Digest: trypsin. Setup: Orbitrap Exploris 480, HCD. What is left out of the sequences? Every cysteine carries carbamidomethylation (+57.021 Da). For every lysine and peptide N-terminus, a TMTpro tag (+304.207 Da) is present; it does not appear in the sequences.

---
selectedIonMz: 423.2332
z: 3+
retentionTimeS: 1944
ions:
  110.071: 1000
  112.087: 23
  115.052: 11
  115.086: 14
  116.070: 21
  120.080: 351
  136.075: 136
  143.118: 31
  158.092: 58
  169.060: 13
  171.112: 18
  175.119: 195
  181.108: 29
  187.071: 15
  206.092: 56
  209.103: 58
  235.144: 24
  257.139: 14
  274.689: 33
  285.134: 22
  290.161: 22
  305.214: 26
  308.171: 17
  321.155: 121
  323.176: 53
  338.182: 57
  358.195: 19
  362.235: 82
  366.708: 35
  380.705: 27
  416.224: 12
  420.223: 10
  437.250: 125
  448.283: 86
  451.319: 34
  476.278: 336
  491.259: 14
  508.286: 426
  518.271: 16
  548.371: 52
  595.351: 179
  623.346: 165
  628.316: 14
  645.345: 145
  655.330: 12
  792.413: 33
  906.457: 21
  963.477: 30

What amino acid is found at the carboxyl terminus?
Arginine, R.

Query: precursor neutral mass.
It is 1266.678 Da, since (m/z − 1.00728) × 3 gives that value.

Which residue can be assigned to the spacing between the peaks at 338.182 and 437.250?
Difference 99.068, in line with valine (V) (residue mass 99.068).

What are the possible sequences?
GNFHAVYR
How sure: very strong, 99%

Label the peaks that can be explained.
110.071 imm H | 112.087 imm R-NH3 | 120.080 imm F | 136.075 imm Y | 143.118 AV-CO internal | 158.092 y(1)-NH3 | 171.112 AV internal | 175.119 y(1) | 181.108 HA-CO internal | 209.103 HA internal | 257.139 FH-CO internal | 285.134 FH internal | 305.214 tag ion | 308.171 HAV internal | 321.155 y(2)-NH3 | 323.176 y(5)++ | 338.182 y(2) | 362.235 b(1) | 380.705 b(4)++ | 416.224 b(5)++ | 420.223 y(3)-NH3 | 437.250 y(3) | 448.283 a(2) | 476.278 b(2) | 491.259 y(4)-NH3 | 508.286 y(4) | 595.351 a(3) | 623.346 b(3) | 628.316 y(5)-NH3 | 645.345 y(5) | 792.413 y(6) | 906.457 y(7)

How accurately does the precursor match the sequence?
The m/z should be 423.2337 in theory, so the error is -1.3 ppm.